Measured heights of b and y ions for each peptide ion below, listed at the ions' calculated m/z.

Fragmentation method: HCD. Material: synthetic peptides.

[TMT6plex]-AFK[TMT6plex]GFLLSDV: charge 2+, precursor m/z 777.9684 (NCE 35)
```
(118.086 30) "y1"
(233.113 70) "y2"
(301.207 310) "b1"
(320.145 40) "y3"
(433.229 10) "y4"
(448.276 70) "b2"
(505.315 769) "b5(2+)"
(561.857 999) "b6(2+)"
(618.399 559) "b7(2+)"
(661.915 230) "b8(2+)"
(719.429 669) "b9(2+)"
(805.534 30) "b3"
(862.555 30) "b4"
(1009.624 70) "b5"
(1107.661 20) "y8"
(1122.708 50) "b6"
(1235.792 20) "b7"
(1254.729 30) "y9"
```

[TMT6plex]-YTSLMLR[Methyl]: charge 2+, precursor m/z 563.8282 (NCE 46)
```
(189.135 999) "y1"
(302.219 60) "y2"
(393.234 210) "b1"
(494.281 180) "b2"
(581.313 460) "b3"
(633.375 30) "y5"
(694.397 200) "b4"
(734.423 20) "y6"
(825.438 20) "b5"
```

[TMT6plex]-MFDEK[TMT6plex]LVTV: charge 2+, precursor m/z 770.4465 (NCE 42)
```
(118.086 20) "y1"
(219.134 80) "y2"
(361.211 579) "b1"
(508.279 220) "b2"
(555.307 689) "b5(2+)"
(590.345 10) "y8(2+)"
(611.849 529) "b6(2+)"
(623.306 999) "b3"
(661.383 200) "b7(2+)"
(711.907 60) "b8(2+)"
(752.349 360) "b4"
(788.544 100) "y5"
(917.587 120) "y6"
(1032.614 40) "y7"
(1179.682 50) "y8"
(1222.691 20) "b6"
```

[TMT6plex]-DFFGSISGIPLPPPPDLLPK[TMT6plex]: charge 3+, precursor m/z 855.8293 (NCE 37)
```
(345.197 70) "b1"
(376.276 190) "y1"
(456.292 50) "y6(2+)"
(473.328 999) "y2"
(492.266 110) "b2"
(504.818 819) "y7(2+)"
(553.345 410) "y8(2+)"
(586.413 140) "y3"
(601.871 609) "y9(2+)"
(639.334 110) "b3"
(696.355 110) "b4"
(699.497 150) "y4"
(783.387 310) "b5"
(814.524 60) "y5"
(896.472 170) "b6"
(911.576 200) "y6"
(983.504 160) "b7"
(1008.629 360) "y7"
(1040.525 619) "b8"
(1105.682 160) "y8"
(1153.609 400) "b9"
(1202.735 160) "y9"
(1250.662 30) "b10"
(1363.746 60) "b11"
```

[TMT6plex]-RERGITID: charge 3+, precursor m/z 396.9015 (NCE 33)
```
(134.045 832) "y1"
(193.639 67) "b1(2+)"
(247.129 100) "y2"
(336.211 133) "b3(2+)"
(364.722 233) "b4(2+)"
(386.271 67) "b1"
(421.264 266) "b5(2+)"
(471.788 999) "b6(2+)"
(528.330 166) "b7(2+)"
```

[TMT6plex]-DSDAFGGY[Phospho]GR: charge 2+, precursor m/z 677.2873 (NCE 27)
```
(175.119 170) "y1"
(345.197 380) "b1"
(432.229 70) "b2"
(547.256 999) "b3"
(589.213 190) "y5"
(618.293 170) "b4"
(736.281 100) "y6"
(765.362 240) "b5"
(807.319 879) "y7"
(822.383 70) "b6"
(879.405 70) "b7"
(922.345 60) "y8"
(1009.378 230) "y9"
(1122.434 50) "b8"
(1179.456 80) "b9"
```